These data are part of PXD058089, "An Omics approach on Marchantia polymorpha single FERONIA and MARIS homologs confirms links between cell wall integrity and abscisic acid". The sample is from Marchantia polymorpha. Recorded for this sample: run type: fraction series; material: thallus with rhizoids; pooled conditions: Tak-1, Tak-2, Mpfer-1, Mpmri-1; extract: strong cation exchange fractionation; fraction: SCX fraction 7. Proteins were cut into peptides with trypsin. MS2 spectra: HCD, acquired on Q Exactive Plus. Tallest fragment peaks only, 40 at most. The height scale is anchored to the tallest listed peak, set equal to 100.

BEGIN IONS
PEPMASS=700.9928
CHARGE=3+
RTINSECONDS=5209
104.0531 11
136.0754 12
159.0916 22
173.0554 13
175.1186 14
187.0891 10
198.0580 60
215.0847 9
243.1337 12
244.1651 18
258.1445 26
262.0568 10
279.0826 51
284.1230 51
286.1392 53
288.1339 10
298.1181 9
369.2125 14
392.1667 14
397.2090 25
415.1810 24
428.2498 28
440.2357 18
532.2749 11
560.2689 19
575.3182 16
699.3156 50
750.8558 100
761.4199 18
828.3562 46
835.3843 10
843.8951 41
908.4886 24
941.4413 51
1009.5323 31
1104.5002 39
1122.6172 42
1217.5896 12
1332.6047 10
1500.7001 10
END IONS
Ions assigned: 136.0754 [Imm-Y]; 159.0916 [Imm-W]; 173.0554 [b2]; 175.1186 [y1]; 243.1337 [int(LE)]; 258.1445 [a3]; 284.1230 [int(PAD)]; 286.1392 [b3]; 397.2090 [int(PADL)]; 415.1810 [b4]; 440.2357 [y3]; 560.2689 [int(PADLY)]; 699.3156 [y6]; 750.8558 [y13 2+]; 828.3562 [y7]; 835.3843 [y14-NH3 2+]; 843.8951 [y14 2+]; 941.4413 [y8]; 1104.5002 [y9]; 1217.5896 [y10]; 1332.6047 [y11]; 1500.7001 [y13]
Call: DGLEWPADLYLEGSDQHR (0.99)
Mods: none
Explained intensity: 63%
Bond coverage: 12 of 17
Probably co-isolated: MM(ox)LTFSVFPSPK/2 at m/z 700.85, with 244.1651 [y2]; 279.0826 [b2]; 392.1667 [b3]; 428.2498 [y4]; 575.3182 [y5]; 761.4199 [y7]; 908.4886 [y8]; 1009.5323 [y9]; 1122.6172 [y10]